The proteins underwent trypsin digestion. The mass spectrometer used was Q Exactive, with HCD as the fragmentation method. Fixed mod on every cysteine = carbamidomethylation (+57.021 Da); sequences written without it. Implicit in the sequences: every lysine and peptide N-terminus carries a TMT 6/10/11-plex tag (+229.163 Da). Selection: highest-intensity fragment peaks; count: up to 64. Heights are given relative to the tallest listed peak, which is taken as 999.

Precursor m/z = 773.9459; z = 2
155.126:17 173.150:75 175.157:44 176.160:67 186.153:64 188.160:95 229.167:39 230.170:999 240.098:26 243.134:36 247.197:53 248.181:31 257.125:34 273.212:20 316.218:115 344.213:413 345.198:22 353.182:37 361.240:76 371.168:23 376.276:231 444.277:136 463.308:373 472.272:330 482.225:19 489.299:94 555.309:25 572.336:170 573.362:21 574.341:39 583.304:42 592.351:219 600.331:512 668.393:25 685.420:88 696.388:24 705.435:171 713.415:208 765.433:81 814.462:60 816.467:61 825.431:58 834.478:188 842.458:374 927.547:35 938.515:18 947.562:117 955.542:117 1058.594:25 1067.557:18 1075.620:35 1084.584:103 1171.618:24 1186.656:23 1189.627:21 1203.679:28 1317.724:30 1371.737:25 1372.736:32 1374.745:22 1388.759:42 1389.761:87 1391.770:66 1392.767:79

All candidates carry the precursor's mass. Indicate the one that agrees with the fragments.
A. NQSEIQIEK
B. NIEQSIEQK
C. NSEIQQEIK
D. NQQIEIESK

D, sequence NQQIEIESK. Count the b and y ions that match: 6 for A, 4 for B, 4 for C and 16 for D.

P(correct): 0.99
Assignments:
376.276,y1 +K
463.308,y2 +S
592.351,y3 +E
705.435,y4 +I
834.478,y5 +E
947.562,y6 +I
1075.620,y7 +Q
1203.679,y8 +Q
344.213,b1 +N
472.272,b2 +Q
600.331,b3 +Q
713.415,b4 +I
842.458,b5 +E
955.542,b6 +I
1084.584,b7 +E
1171.618,b8 +S
574.341,y3-H2O
816.467,y5-H2O
1058.594,y7-NH3
1186.656,y8-NH3
583.304,b3-NH3
696.388,b4-NH3
825.431,b5-NH3
938.515,b6-NH3
1067.557,b7-NH3
316.218,a1
444.277,a2
572.336,a3
685.420,a4
814.462,a5
927.547,a6
765.433,p-NH3++
243.134,IE internal
257.125,QQ internal
230.170,intact tag